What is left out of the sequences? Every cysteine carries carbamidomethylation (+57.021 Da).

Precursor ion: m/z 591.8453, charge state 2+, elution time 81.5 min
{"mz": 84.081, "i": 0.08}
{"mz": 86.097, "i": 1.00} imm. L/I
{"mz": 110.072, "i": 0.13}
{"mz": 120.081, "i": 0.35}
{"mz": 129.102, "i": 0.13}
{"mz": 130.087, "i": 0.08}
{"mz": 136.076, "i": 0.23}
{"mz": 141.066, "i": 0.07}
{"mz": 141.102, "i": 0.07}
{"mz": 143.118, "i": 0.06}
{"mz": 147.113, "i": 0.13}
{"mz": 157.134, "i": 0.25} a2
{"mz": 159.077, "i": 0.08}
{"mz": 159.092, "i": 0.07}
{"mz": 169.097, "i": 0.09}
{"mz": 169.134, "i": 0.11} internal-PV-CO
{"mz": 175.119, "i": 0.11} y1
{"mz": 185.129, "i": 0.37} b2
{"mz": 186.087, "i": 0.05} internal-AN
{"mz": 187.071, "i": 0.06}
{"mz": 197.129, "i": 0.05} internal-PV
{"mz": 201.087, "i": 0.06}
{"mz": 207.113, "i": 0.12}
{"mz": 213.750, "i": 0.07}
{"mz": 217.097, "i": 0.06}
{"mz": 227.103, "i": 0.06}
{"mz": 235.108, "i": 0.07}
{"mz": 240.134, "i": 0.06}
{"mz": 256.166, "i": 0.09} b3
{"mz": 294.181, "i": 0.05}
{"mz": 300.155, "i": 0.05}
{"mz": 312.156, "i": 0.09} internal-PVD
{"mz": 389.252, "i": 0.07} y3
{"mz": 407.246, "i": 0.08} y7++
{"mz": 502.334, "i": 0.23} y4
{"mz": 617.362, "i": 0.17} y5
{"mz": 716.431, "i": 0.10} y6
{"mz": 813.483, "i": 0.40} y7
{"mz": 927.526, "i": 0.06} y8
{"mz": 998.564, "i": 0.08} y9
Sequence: IAANPVDILTR (high, 99%)
Modifications: none; Elemental formula: C52H91N15O16; Calculated mass: 1181.6768 Da; Bonds covered: 8 of 10; Taxon: Staphylococcus aureus; Precursor neutral mass: 1181.676 Da; Peptide ends: one end was not made by the enzyme; Order not fixed by the main ion series: I1-A2, L9-T10

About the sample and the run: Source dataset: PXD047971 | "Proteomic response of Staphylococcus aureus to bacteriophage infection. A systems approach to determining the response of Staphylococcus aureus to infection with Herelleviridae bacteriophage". Material from Staphylococcus aureus was analysed. For digestion, trypsin was used. Analysis was carried out on Q Exactive HF.